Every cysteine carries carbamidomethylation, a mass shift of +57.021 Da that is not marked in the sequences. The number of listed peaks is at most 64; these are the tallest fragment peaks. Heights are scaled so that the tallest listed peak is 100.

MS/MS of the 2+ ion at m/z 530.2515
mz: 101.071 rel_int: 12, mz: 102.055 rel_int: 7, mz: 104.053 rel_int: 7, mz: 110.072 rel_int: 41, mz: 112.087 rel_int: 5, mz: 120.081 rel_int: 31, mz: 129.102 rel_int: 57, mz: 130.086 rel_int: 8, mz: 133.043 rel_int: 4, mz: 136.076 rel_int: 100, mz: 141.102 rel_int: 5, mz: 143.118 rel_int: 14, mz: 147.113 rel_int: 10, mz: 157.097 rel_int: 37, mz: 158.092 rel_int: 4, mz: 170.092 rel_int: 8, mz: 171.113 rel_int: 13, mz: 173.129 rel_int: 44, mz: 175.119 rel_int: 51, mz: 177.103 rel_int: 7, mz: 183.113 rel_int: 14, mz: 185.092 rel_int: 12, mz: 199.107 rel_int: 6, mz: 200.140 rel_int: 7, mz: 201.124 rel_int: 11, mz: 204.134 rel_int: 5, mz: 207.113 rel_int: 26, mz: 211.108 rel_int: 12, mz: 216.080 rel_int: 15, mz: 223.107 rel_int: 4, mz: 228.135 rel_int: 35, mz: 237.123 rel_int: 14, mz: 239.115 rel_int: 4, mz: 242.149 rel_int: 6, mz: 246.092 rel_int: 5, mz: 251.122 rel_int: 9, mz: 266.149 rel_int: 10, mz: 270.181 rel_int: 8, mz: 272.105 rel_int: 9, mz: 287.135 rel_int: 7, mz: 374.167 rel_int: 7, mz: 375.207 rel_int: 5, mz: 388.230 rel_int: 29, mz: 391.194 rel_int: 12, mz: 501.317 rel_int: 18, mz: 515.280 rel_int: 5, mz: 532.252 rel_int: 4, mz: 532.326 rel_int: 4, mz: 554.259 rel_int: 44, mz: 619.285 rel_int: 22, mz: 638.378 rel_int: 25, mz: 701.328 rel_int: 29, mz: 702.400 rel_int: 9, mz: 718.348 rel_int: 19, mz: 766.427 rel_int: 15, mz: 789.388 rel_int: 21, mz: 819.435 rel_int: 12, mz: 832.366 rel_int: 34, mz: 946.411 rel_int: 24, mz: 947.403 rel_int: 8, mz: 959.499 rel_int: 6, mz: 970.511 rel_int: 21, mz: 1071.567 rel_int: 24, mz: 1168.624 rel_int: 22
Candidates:
#1 INMFYSER | 0.99
Modifications: none
Calculated mass: 1058.4855 Da
Error: +2.8 ppm
Matched intensity: 38%
Cleavages seen: 6 of 7
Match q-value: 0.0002
Residues the ladder does not order: S6-E7
Ion assignments:
mz: 101.071 rel_int: 12 assignment: ?, mz: 102.055 rel_int: 7 assignment: immonium E, mz: 104.053 rel_int: 7 assignment: immonium M, mz: 110.072 rel_int: 41 assignment: ?, mz: 112.087 rel_int: 5 assignment: immonium R-NH3, mz: 120.081 rel_int: 31 assignment: immonium F, mz: 129.102 rel_int: 57 assignment: ?, mz: 130.086 rel_int: 8 assignment: ?, mz: 133.043 rel_int: 4 assignment: ?, mz: 136.076 rel_int: 100 assignment: immonium Y, mz: 141.102 rel_int: 5 assignment: ?, mz: 143.118 rel_int: 14 assignment: ?, mz: 147.113 rel_int: 10 assignment: ?, mz: 157.097 rel_int: 37 assignment: ?, mz: 158.092 rel_int: 4 assignment: y1-NH3, mz: 170.092 rel_int: 8 assignment: ?, mz: 171.113 rel_int: 13 assignment: ?, mz: 173.129 rel_int: 44 assignment: ?, mz: 175.119 rel_int: 51 assignment: y1, mz: 177.103 rel_int: 7 assignment: ?, mz: 183.113 rel_int: 14 assignment: ?, mz: 185.092 rel_int: 12 assignment: ?, mz: 199.107 rel_int: 6 assignment: ?, mz: 200.140 rel_int: 7 assignment: a2, mz: 201.124 rel_int: 11 assignment: ?, mz: 204.134 rel_int: 5 assignment: ?, mz: 207.113 rel_int: 26 assignment: ?, mz: 211.108 rel_int: 12 assignment: b2-NH3, mz: 216.080 rel_int: 15 assignment: ?, mz: 223.107 rel_int: 4 assignment: ?, mz: 228.135 rel_int: 35 assignment: b2, mz: 237.123 rel_int: 14 assignment: ?, mz: 239.115 rel_int: 4 assignment: ?, mz: 242.149 rel_int: 6 assignment: ?, mz: 246.092 rel_int: 5 assignment: ?, mz: 251.122 rel_int: 9 assignment: ?, mz: 266.149 rel_int: 10 assignment: ?, mz: 270.181 rel_int: 8 assignment: ?, mz: 272.105 rel_int: 9 assignment: ?, mz: 287.135 rel_int: 7 assignment: y2-NH3, mz: 374.167 rel_int: 7 assignment: y3-NH3, mz: 375.207 rel_int: 5 assignment: ?, mz: 388.230 rel_int: 29 assignment: ?, mz: 391.194 rel_int: 12 assignment: y3, mz: 501.317 rel_int: 18 assignment: ?, mz: 515.280 rel_int: 5 assignment: ?, mz: 532.252 rel_int: 4 assignment: ?, mz: 532.326 rel_int: 4 assignment: ?, mz: 554.259 rel_int: 44 assignment: y4, mz: 619.285 rel_int: 22 assignment: ?, mz: 638.378 rel_int: 25 assignment: ?, mz: 701.328 rel_int: 29 assignment: y5, mz: 702.400 rel_int: 9 assignment: ?, mz: 718.348 rel_int: 19 assignment: ?, mz: 766.427 rel_int: 15 assignment: ?, mz: 789.388 rel_int: 21 assignment: ?, mz: 819.435 rel_int: 12 assignment: ?, mz: 832.366 rel_int: 34 assignment: y6, mz: 946.411 rel_int: 24 assignment: y7, mz: 947.403 rel_int: 8 assignment: ?, mz: 959.499 rel_int: 6 assignment: ?, mz: 970.511 rel_int: 21 assignment: ?, mz: 1071.567 rel_int: 24 assignment: ?, mz: 1168.624 rel_int: 22 assignment: ?
Apparently also in the isolation window: YAPSPTGFQHIGGVR (3+), giving y4 (388.230); y5 (501.317); y6 (638.378); y10 (1071.567); y11 (1168.624)

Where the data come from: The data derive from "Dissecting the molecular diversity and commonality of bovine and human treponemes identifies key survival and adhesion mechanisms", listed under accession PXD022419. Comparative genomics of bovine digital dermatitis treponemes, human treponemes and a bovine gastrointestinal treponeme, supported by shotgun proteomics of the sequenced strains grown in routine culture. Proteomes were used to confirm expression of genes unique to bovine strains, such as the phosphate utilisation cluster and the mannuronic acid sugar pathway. Recorded for this sample: organism: Treponema pedis; material: cell pellet. The proteins underwent trypsin digestion. Run on Q Exactive.